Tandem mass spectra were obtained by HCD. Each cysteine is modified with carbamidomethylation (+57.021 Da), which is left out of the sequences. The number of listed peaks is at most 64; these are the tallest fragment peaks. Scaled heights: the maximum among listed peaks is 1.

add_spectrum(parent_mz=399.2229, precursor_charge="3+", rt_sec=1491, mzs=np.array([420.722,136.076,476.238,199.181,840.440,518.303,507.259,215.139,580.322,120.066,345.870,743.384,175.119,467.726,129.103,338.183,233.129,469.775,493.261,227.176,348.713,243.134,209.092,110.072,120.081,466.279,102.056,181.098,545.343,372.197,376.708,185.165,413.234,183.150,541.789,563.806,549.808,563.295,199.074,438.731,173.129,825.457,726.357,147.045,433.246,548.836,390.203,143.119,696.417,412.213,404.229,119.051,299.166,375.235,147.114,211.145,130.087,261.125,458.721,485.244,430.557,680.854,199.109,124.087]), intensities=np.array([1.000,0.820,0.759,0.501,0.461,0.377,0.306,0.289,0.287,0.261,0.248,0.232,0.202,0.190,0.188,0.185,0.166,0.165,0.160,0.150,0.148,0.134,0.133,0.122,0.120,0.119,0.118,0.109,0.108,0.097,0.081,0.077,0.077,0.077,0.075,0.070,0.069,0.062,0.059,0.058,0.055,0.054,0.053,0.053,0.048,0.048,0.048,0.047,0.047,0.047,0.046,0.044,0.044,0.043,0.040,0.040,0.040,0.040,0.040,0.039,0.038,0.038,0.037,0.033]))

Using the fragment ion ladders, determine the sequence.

The precursor's neutral mass is 1194.647 Da, given m/z 399.2229 and charge 3+.

y series read C-terminus first; origin at water plus a proton (19.018):
y1 175.119: +156.101 = R
y2 338.183: +163.064 = Y
y3 466.279: +128.096 = K
y4 580.322: +114.043 = N
y5 743.384: +163.062 = Y
y6 840.440: +97.056 = P
Subtract the last y ion from the whole peptide (MH+): 355.21 = a gap of unknown composition

What the steps support is {355.21}PYNKYR; they leave the rest open.

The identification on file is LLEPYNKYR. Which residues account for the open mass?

LLE accounts for the 355.21 gap (calc. 355.211).
Calculated mass 1194.640 Da; observed 1194.647 Da.

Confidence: near certain
Fragment ions: y6^2+ = 420.722 | Y immonium = 136.076 | y7-18^2+ = 476.238 | a2 = 199.181 | y6 = 840.440 | LE-28 internal = 215.139 | y4 = 580.322 | y5 = 743.384 | y1 = 175.119 | y2 = 338.183 | PY-28 internal = 233.129 | b2 = 227.176 | LE internal = 243.134 | y3 = 466.279 | E immonium = 102.056 | y5^2+ = 372.197 | y8^2+ = 541.789 | y4-17 = 563.295 | y5-17 = 726.357 | y6-17^2+ = 412.213 | PY internal = 261.125 | y7^2+ = 485.244